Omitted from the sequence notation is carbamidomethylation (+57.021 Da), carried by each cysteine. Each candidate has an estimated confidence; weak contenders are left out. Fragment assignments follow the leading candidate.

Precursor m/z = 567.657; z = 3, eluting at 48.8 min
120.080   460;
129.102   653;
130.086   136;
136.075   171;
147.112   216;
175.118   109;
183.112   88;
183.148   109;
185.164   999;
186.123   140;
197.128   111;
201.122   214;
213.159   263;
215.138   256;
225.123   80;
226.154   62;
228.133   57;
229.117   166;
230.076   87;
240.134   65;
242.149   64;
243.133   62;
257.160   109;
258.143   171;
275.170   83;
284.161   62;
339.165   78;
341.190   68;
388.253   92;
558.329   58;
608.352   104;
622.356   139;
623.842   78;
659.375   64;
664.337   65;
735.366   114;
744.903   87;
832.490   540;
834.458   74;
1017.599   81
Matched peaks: 147.112 y1+; 275.170 y2+; 388.253 y3+; 622.356 y5+; 832.490 y7+; 1017.599 y9+; 623.842 y11++; 744.903 y13++; 213.159 b2+; 129.102 y1-H2O+; 130.086 y1-NH3+; 257.160 y2-H2O+; 258.143 y2-NH3+; 185.164 a2+; 183.112 internal-IS-H2O; 186.123 internal-GK; 201.122 internal-IS; 215.138 internal-EL-CO; 225.123 internal-EL-H2O; 226.154 internal-KP; 228.133 internal-LN; 229.117 internal-VE; 230.076 internal-ND; 242.149 internal-LQ; 243.133 internal-EL; 558.329 internal-PISFL; 120.080 immonium F
Shortlist:
* LVELNDGKPISFLQK, probability 99%
Mods: none
Chemical formula: C78H129N19O23
Intensity explained: 82%
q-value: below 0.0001
Taxon: Phaeodactylum tricornutum
Measured neutral mass: 1699.949 Da

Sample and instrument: Origin (species): Phaeodactylum tricornutum. Sample details: material: cells. The proteins were cleaved with trypsin. Note that the instrument was Q Exactive Plus.